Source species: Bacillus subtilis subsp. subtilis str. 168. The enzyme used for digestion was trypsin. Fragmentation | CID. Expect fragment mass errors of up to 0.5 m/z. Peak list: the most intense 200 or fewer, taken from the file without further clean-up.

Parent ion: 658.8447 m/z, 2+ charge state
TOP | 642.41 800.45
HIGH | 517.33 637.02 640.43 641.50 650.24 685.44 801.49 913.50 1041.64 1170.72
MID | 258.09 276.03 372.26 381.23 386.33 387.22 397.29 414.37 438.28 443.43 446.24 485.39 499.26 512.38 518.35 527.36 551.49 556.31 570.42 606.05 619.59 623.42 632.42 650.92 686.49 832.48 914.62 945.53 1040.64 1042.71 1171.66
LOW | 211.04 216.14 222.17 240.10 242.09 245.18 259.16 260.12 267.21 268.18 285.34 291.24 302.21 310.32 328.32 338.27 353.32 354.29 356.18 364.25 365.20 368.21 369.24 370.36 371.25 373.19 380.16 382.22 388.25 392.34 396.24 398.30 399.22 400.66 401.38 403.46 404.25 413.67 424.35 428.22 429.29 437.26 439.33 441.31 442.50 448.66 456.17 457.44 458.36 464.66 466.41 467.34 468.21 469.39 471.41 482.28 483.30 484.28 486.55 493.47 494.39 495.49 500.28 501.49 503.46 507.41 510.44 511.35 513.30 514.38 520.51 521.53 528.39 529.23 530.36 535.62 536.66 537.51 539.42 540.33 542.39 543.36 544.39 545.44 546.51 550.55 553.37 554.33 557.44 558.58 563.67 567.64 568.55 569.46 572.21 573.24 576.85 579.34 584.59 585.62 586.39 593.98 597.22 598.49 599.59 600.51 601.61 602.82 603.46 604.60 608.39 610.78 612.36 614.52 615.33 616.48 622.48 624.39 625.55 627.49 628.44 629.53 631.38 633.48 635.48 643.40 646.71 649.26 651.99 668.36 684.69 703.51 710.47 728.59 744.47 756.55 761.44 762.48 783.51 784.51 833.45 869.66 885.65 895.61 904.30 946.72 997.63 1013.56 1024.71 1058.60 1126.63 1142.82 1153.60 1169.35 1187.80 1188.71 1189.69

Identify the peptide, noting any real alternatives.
{"TNRLAEDIQEK": "secure, 99%"}

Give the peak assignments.
800.45 is b7; 517.33 is y4; 1041.64 is b9; 801.49 is b7 isotope; 913.50 is b8; 1170.72 is b10; 685.44 is b6; 1042.71 is b9 isotope; 1171.66 is b10 isotope; 632.42 is y5; 387.22 is y3-NH3; 914.62 is b8 isotope; 518.35 is y4 isotope; 386.33 is y3-H2O; 556.31 is b5; 832.48 is y7; 945.53 is y8; 372.26 is b3; 485.39 is b4; 686.49 is b6 isotope; 783.51 is b7-NH3; 404.25 is y3; 557.44 is b5 isotope; 633.48 is y5 isotope; 761.44 is y6; 1013.56 is a9; 833.45 is y7 isotope; 486.55 is b4 isotope; 946.72 is y8 isotope; 762.48 is y6 isotope; 388.25 is y3-NH3 isotope; 373.19 is b3 isotope; 784.51 is b7-NH3 isotope

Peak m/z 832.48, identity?
At m/z 832.48 the ion is y7, which denotes the last 7 residues (AEDIQEK), charge 1+.

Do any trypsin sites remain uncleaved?
The peptide has 1, after R3.

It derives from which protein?
UPF0478 protein YtxG (ytxG, P40779), residues 62 to 72.

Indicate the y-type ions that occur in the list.
y3, y4, y5, y6, y7 and y8.